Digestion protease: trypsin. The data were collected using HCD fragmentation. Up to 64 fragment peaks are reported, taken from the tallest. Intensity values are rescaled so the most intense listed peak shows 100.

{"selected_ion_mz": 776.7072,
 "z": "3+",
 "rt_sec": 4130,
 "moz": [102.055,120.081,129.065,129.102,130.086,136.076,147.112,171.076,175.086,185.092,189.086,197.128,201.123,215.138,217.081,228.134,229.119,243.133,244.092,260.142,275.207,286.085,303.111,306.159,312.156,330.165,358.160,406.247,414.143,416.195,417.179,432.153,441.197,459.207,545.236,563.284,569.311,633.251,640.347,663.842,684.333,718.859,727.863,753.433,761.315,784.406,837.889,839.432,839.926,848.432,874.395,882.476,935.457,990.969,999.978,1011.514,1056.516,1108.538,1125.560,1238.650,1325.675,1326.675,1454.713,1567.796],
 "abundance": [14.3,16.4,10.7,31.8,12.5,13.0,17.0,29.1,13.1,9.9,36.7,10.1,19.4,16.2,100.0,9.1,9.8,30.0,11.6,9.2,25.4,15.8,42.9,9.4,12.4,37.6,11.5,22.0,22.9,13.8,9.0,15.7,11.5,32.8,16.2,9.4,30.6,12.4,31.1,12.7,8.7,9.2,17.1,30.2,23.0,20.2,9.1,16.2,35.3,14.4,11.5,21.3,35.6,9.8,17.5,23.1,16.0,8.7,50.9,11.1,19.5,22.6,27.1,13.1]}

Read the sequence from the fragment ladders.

The precursor's neutral mass is 2327.100 Da, given m/z 776.7072 and charge 3+.

y series | from C-terminus | start H2O + H+ (19.018):
y1 147.112: +128.094 = K
y2 275.207: +128.095 = K
y3 406.247: +131.040 = M
y4 569.311: +163.064 = Y
y5 640.347: +71.036 = A
y6 753.433: +113.086 = L/I
y7 882.476: +129.043 = E
y8 1011.514: +129.038 = E
y9 1125.560: +114.046 = N
y10 1238.650: +113.090 = L/I
y11 1325.675: +87.025 = S
y12 1454.713: +129.038 = E
y13 1567.796: +113.083 = L/I
From the last y ion up to MH+: 760.31 = an unassigned stretch

b ladder (N-terminus first), start = proton (1.007):
b 633.251: +632.244 = an unassigned stretch
b 761.315: +128.064 = Q
b 874.395: +113.080 = L/I

From these steps alone: [632.244]QLESLNEELAYMKK. Any L could be I.

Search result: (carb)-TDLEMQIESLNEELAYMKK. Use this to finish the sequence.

632.244 = (carb)-TDLEM (calculated 632.248)
Total: 2327.102 Da calculated, 2327.100 Da from the precursor.

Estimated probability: 99%
Ion assignments:
| m/z | ion |
|---|---|
| 217.08 | ES internal |
| 1125.56 | y9 |
| 330.17 | IES internal |
| 189.09 | ES-CO internal |
| 839.93 | y14-NH3++ |
| 129.10 | y1-H2O |
| 640.35 | y5 |
| 569.31 | y4 |
| 753.43 | y6 |
| 243.13 | LE internal |
| 1454.71 | y12 |
| 275.21 | y2 |
| 1011.51 | y8 |
| 761.32 | b6 |
| 1326.68 | y11 isotope |
| 406.25 | y3 |
| 882.48 | y7 |
| 784.41 | y13++ |
| 1325.68 | y11 |
| 201.12 | SL internal |
| 727.86 | y12++ |
| 147.11 | y1 |
| 839.43 | y14-H2O++ |
| 215.14 | LE-CO internal |
| 848.43 | y14++ |
| 102.06 | imm(E) |
| 1567.80 | y13 |
| 136.08 | imm(Y) |
| 130.09 | y1-NH3 |
| 633.25 | b5 |
| 312.16 | IES-H2O internal |
| 244.09 | NE internal |
| 358.16 | DLE internal |
| 874.40 | b7 |
| 1238.65 | y10 |
| 229.12 | DL internal |
| 563.28 | y9++ |
| 260.14 | MK internal |
| 718.86 | y12-H2O++ |
| 228.13 | LN internal |
| 1108.54 | y9-NH3 |